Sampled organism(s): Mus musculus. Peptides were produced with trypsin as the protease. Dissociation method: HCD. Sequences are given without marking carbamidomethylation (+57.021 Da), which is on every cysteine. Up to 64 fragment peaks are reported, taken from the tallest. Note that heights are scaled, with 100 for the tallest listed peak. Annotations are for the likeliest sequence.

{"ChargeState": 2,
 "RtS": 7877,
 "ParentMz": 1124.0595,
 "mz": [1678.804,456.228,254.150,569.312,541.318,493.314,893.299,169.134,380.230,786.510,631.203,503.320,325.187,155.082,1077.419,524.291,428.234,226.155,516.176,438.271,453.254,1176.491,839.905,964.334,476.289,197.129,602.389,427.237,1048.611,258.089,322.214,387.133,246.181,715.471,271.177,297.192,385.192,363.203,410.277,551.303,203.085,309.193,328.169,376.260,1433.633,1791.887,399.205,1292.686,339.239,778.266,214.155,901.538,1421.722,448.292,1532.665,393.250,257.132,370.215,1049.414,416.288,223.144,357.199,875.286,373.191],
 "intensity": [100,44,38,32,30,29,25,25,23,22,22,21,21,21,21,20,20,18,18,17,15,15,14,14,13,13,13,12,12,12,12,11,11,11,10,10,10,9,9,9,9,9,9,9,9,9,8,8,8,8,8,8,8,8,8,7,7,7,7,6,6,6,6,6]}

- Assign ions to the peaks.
  1678.804	y15
456.228	b5
254.150	b3
569.312	b6
541.318	a6
169.134	int. PV-CO
786.510	y8
631.203	int. PCEED
503.320	y5
155.082	b2
428.234	a5
226.155	a3
516.176	int. PCEE
839.905	y15(2+)
197.129	int. PV
602.389	y6
1048.611	y10
258.089	int. PC
387.133	int. PCE
246.181	y2
715.471	y7
385.192	b4
551.303	b6-H2O
203.085	int. MA
328.169	int. PVM
1791.887	y16
399.205	int. PVMA
1292.686	y12
901.538	y9
1421.722	y13
416.288	y4
357.199	a4

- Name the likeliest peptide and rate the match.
  GPVMALPCEEDFDALVSAVVK
Probability: 99%
Close rivals: n/a

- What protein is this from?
  DNA-binding protein SMUBP-2 (Ighmbp2, P40694), residues 870 to 890.